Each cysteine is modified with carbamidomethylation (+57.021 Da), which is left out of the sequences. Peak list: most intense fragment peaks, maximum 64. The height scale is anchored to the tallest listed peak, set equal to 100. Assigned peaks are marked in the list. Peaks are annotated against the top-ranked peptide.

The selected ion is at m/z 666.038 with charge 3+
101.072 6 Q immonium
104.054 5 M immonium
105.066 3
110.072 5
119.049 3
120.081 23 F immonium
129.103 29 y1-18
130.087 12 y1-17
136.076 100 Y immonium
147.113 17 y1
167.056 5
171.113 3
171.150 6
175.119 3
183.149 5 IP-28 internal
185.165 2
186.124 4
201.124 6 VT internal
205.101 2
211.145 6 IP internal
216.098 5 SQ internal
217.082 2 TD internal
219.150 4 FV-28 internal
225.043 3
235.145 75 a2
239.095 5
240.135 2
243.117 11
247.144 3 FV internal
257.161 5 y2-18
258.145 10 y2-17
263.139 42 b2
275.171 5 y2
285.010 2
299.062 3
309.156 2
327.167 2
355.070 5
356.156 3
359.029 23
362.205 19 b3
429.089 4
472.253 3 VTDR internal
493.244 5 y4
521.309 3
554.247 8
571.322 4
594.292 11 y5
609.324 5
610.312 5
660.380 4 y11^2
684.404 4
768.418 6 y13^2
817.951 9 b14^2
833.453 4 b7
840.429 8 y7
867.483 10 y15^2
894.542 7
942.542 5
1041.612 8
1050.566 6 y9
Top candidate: VYVVTDRIPIFVTMSQK
Confidence: 99%
Modified residues: none | Calculated monoisotopic mass: 1995.0863 Da | Backbone bonds with an ion: 12 of 16 | Source protein: Transmembrane glycoprotein NMB (GPNMB, A0A3Q2KSV4) | Location: 229-245 | Protein's organism: Equus caballus | Peptide ends: one end was not made by the enzyme | Order taken from the database: V1-Y2, T5-D6, P9-I10, F11-V12

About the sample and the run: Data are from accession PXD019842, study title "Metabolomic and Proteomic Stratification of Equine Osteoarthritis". Source organism: Equus caballus. For digestion, trypsin was used. What were the spectra measured on? Q Exactive.